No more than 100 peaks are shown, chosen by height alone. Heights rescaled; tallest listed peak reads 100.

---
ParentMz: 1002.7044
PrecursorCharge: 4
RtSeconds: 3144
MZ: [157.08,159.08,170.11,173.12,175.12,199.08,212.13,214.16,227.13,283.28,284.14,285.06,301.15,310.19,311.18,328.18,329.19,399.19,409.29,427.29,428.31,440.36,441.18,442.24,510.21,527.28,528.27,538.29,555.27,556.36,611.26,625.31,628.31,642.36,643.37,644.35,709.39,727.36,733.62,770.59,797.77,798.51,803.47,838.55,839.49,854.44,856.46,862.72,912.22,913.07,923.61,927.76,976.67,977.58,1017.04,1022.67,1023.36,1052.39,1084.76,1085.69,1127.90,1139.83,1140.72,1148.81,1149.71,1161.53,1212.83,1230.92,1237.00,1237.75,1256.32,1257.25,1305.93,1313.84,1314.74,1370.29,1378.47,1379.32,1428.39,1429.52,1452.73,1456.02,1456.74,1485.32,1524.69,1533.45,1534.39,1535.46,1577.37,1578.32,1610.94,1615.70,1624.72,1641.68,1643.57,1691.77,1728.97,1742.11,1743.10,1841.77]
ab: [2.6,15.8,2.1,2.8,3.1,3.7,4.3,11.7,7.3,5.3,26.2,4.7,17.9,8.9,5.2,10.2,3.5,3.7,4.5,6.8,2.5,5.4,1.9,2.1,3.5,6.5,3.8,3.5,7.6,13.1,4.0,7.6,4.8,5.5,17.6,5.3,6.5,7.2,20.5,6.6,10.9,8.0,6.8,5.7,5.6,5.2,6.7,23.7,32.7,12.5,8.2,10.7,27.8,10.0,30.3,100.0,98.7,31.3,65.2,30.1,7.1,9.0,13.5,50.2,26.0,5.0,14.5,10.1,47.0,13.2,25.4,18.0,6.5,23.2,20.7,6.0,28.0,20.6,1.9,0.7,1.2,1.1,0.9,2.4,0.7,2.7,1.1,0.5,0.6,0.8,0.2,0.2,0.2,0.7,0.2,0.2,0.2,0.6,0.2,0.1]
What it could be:
* WNPETVESPGGVEDSQQCLEVEEGPEREQHQESLR | firm
Organism: Mus musculus
Measured neutral mass: 4006.788 Da
Labelled peaks: y1 (175.12) | y12++ (733.62) | y13++ (797.77) | y14++ (862.72) | y16++ (976.67) | y18++ (1084.76) | y19++ (1148.81) | y20++ (1212.83) | y21++ (1256.32) | y22++ (1313.84) | y23++ (1378.47) | y27++ (1533.45) | y27+++ (1022.67) | y31+++ (1161.53) | y33+++ (1237.00) | b2 (301.15) | b4 (527.28) | b5 (628.31) | b6 (727.36) | b7 (856.46) | y1-H2O (157.08) | b2-NH3 (284.14) | b4-NH3 (510.21) | b5-NH3 (611.26) | b6-H2O (709.39) | b9-NH3 (1023.36) | y15++ or b17-H2O++ (912.22) | y19-H2O++ or y19-NH3++ (1139.83) | W immonium (159.08)

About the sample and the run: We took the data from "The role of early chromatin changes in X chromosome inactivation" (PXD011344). Source organism: Mus musculus. The sample: strain: TX1072 female embryonic stem cell line or derived clone; material: embryonic stem cell nuclear extract; extract: anti-FLAG immunoprecipitation, on-bead digest. The peptides result from digestion with trypsin. The peptide ions were fragmented by HCD; the mass spectrometer was Orbitrap Fusion. The fragment scans are low resolution (about ±0.5 m/z).